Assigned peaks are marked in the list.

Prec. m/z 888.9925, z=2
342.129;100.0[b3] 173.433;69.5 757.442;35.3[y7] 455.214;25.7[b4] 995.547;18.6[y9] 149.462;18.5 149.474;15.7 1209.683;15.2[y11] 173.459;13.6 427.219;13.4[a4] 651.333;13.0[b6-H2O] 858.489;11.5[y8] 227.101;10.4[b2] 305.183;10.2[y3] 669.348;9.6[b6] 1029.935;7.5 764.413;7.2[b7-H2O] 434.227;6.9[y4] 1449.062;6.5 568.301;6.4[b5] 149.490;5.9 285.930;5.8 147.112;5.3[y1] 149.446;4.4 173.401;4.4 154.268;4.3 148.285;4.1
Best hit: [+26.0157]-EADLITLHTPLLEGTK [very likely, 90%]
Monoisotopic mass: 1775.9669 Da | Precursor mass error: +2.0 ppm | Cleavages seen: 11 of 15 | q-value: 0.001 | Neutral mass: 1775.970 Da

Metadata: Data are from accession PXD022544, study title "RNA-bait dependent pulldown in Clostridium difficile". The specimen is from Clostridioides difficile 630. The sample: strain: 630; material: cell lysate; extract: RNA-bait pull-down eluate (streptavidin beads). Cleaved with trypsin. Spectra from Orbitrap Fusion, fragmentation method HCD.